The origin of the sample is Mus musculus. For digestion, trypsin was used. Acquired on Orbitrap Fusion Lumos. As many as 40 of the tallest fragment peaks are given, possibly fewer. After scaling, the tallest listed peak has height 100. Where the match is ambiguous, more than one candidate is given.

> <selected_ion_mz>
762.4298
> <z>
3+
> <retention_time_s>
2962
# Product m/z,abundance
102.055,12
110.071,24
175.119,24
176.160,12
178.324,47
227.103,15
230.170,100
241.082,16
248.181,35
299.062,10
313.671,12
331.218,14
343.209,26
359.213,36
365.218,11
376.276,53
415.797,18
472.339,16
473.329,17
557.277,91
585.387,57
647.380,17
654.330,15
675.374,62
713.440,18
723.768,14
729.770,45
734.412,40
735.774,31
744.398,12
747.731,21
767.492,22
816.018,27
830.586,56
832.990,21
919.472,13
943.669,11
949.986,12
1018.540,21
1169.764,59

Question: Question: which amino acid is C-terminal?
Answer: The residue is lysine (K).

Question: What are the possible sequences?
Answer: (+229.16)-EES(+79.97)PPPAVPEIPK(+229.16)K(+229.16) (very high)

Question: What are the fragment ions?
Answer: 102.055: imm E | 227.103: int PE | 230.170: intact tag | 331.218: a1 | 359.213: b1 | 365.218: int PPAV | 376.276: y1 | 415.797: y3^2+ | 472.339: y4^2+ | 557.277: b3-H3PO4 | 585.387: y6^2+ | 654.330: b4-H3PO4 | 729.770: parent-H3PO4^3+ | 767.492: y10^2+ | 816.018: y11^2+ | 830.586: y3 | 919.472: b7-H3PO4 | 943.669: y4 | 1018.540: b8-H3PO4 | 1169.764: y6

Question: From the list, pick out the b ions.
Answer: b1.